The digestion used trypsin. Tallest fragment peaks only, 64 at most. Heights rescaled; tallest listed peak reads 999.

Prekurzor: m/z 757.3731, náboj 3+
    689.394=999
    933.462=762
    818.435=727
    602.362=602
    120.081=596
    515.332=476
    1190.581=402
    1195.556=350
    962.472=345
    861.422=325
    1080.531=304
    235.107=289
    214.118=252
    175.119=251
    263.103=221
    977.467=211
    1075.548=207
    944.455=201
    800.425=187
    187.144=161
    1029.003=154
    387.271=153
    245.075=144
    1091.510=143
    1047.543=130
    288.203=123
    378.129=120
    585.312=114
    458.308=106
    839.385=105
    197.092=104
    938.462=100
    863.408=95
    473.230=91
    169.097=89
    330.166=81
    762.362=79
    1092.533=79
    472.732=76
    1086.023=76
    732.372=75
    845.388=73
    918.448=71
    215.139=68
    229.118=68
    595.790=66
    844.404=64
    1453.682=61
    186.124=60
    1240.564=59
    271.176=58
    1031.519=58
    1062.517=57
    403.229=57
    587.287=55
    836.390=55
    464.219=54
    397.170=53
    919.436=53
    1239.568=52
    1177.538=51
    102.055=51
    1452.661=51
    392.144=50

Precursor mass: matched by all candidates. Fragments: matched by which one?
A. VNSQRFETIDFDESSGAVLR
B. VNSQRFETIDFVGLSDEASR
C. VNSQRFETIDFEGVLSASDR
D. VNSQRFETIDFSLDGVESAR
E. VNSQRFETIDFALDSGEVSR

Option A.

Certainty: 0.99
Matched peaks: y(1) 175.119, y(2) 288.203, y(3) 387.271, y(4) 458.308, y(5) 515.332, y(6) 602.362, y(7) 689.394, y(8) 818.435, y(9) 933.462, y(10) 1080.531, y(11) 1195.556, y(18)++ 1029.003, y(19)++ 1086.023, b(2) 214.118, b(5) 585.312, b(6) 732.372, b(7) 861.422, b(8) 962.472, b(9) 1075.548, b(10) 1190.581, b(10)++ 595.790, b(12) 1452.661, y(2)-NH3 271.176, y(8)-H2O 800.425, y(10)-H2O 1062.517, y(11)-H2O 1177.538, b(2)-NH3 197.092, b(7)-NH3 844.404, b(8)-H2O 944.455, b(8)-H2O++ 472.732, b(8)-NH3++ 473.230, b(10)-NH3++ 587.287, a(2) 186.124, internal-TI-CO 187.144, internal-TI 215.139, internal-ID 229.118, internal-DF-CO 235.107, internal-DE 245.075, internal-DF 263.103, internal-TID 330.166, internal-DFD 378.129, internal-FDE 392.144, E immonium 102.055, F immonium 120.081